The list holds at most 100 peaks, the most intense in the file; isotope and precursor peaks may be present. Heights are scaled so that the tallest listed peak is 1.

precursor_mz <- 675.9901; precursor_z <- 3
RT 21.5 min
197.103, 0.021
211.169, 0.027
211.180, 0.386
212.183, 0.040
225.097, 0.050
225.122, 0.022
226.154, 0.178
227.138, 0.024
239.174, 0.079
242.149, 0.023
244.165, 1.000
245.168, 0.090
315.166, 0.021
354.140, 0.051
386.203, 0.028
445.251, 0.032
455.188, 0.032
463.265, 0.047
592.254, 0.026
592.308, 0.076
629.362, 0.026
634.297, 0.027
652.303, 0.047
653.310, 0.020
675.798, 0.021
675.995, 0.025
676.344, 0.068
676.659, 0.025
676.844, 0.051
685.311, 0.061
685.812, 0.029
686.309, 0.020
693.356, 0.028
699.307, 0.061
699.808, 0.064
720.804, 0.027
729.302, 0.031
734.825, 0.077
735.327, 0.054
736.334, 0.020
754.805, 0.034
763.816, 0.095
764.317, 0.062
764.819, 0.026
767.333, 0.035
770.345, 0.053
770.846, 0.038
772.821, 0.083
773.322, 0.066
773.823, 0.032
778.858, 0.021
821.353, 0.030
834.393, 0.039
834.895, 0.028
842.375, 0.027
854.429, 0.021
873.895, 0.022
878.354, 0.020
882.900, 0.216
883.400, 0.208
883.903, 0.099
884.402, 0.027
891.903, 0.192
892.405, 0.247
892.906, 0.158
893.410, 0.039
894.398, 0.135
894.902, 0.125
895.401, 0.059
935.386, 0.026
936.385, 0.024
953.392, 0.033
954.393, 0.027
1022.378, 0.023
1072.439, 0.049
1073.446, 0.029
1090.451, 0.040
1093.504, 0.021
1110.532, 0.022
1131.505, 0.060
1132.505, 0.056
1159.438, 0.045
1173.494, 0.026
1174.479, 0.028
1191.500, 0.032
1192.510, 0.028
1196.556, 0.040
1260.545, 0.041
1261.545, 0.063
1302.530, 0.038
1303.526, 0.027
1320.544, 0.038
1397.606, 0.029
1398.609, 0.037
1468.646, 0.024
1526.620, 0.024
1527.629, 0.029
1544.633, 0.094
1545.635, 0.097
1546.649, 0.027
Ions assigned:
| m/z | ion |
|---|---|
| 197.103 | SH-CO internal |
| 211.180 | a2 |
| 212.183 | a2 iso1 |
| 225.097 | SH internal |
| 226.154 | y2-H2O |
| 227.138 | y2-NH3 |
| 239.174 | b2 |
| 244.165 | y2 |
| 245.168 | y2 iso1 |
| 315.166 | AKD internal |
| 354.140 | SHE internal |
| 386.203 | AAKD internal |
| 445.251 | b4-H2O |
| 455.188 | SHET internal |
| 463.265 | b4 |
| 592.308 | b5 |
| 629.362 | y6 |
| 634.297 | y17+++ |
| 675.995 | precursor+++ |
| 693.356 | b6 |
| 699.307 | b12++ |
| 699.808 | b12++ iso1 |
| 734.825 | b13++ |
| 735.327 | b13++ iso1 |
| 770.345 | b14++ |
| 770.846 | b14++ iso1 |
| 834.393 | b15++ |
| 834.895 | b15++ iso1 |
| 842.375 | y15-NH3++ |
| 882.900 | b16-H2O++ |
| 883.400 | b16-H2O++ iso1 |
| 883.903 | b16-H2O++ iso2 |
| 884.402 | b16-H2O++ iso3 |
| 891.903 | b16++ |
| 892.405 | b16++ iso1 |
| 892.906 | b16++ iso2 |
| 893.410 | b16++ iso3 |
| 894.398 | y16++ |
| 894.902 | y16++ iso1 |
| 895.401 | y16++ iso2 |
| 1131.505 | b10 |
| 1132.505 | b10 iso1 |
| 1196.556 | y11 |
| 1260.545 | b11 |
| 1261.545 | b11 iso1 |
| 1397.606 | b12 |
| 1398.609 | b12 iso1 |
| 1468.646 | b13 |
Top candidate: [Delta:H(2)C(2)]-VISHETHGEDEHAAKDPK [80%]

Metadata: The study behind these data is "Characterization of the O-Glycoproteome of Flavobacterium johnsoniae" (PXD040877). The biological source of the sample is Flavobacterium johnsoniae UW101. Experimental condition: strain: UW101; extract: SDS-PAGE gel bands, trypsin digest. The proteins had been digested by trypsin. The instrument in this experiment was Orbitrap Fusion Lumos.